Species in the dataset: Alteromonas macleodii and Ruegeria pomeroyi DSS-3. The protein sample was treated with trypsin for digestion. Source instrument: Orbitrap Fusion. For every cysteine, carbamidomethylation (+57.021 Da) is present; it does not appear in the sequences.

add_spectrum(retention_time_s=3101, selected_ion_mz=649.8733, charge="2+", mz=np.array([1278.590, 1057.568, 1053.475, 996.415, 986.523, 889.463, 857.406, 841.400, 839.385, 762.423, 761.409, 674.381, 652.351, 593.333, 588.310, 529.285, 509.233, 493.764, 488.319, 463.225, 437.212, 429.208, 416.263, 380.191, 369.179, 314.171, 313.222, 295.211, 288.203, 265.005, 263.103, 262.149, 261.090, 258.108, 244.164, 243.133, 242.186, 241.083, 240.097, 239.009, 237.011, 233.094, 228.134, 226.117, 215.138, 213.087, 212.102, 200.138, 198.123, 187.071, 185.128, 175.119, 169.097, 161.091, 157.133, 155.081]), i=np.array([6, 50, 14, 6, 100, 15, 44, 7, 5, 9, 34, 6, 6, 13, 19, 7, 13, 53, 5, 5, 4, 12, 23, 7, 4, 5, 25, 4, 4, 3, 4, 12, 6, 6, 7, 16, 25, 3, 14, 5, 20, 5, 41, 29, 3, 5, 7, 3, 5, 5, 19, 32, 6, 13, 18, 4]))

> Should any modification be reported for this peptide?
No modifications to list.

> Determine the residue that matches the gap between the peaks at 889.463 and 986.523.
A residue mass of 97.053, that of proline (P), matches the observed gap of 97.060.

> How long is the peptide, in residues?
Residues: 12.

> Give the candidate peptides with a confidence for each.
IKAPQSGETVIR
Confidence in the match: 99%

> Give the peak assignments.
169.097 int(AP) | 175.119 y1 | 187.071 int(GE) | 198.123 int(PQ-CO) | 200.138 int(KA) | 226.117 int(PQ) | 242.186 b2 | 288.203 y2 | 295.211 b3-H2O | 313.222 b3 | 488.319 y4 | 493.764 y9^2 | 529.285 y10^2 | 593.333 y11^2 | 674.381 y6 | 761.409 y7 | 889.463 y8 | 986.523 y9 | 1057.568 y10

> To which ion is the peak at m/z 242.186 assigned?
You are looking at b2 at m/z 242.186, which corresponds to the first 2 residues (IK), charge 1+.